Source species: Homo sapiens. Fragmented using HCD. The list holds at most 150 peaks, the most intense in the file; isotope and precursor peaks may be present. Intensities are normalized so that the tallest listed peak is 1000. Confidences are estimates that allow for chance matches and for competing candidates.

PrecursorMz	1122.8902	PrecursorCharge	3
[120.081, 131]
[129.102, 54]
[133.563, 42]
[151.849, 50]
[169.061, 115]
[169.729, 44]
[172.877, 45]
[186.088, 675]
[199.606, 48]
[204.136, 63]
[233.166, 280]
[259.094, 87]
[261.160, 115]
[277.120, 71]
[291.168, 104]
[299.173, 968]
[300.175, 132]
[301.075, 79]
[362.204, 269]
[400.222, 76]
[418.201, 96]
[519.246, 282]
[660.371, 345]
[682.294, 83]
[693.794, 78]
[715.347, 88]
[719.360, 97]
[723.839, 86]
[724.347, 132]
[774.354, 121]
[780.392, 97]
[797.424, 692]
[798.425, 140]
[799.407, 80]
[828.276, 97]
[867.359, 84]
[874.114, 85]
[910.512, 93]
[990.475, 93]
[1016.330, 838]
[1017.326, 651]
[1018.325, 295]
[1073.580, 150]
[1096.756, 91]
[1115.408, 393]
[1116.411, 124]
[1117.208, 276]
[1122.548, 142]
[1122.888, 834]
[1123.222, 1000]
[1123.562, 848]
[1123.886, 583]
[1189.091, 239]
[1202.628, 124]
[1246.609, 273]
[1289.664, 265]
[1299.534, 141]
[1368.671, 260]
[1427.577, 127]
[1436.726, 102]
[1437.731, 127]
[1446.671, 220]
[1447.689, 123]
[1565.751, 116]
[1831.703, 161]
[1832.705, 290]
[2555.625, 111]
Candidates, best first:
#1 LFEEIDKDGNGEVLLEEFSEYIHAQVASGK - 0.99
Modifications: none; Calculated mass: 3365.6303 Da; Precursor error: +5.5 ppm; Explained intensity: 58%; Backbone bonds with an ion: 17 of 29; Measured neutral mass: 3365.649 Da
Explained peaks:
1123.222	precursor^3+ isotope
299.173	internal AQV
1123.562	precursor^3+ 2nd isotope
1122.888	precursor^3+
797.424	y8
660.371	y7
519.246	b4
233.166	a2
1117.208	precursor-NH3^3+
1246.609	y23^2+
362.204	y4
1289.664	y12
1189.091	y22^2+
1446.671	b13
1073.580	y10
798.425	y8 isotope
300.175	internal AQV isotope
724.347	b13^2+ isotope
120.081	Imm-F
1437.731	y13 isotope
1202.628	y11
1565.751	y14
261.160	b2
291.168	y3
1436.726	y13
780.392	b14^2+
910.512	y9
990.475	b8
259.094	internal EE
723.839	b13^2+
277.120	internal FE
204.136	y2
129.102	y1-H2O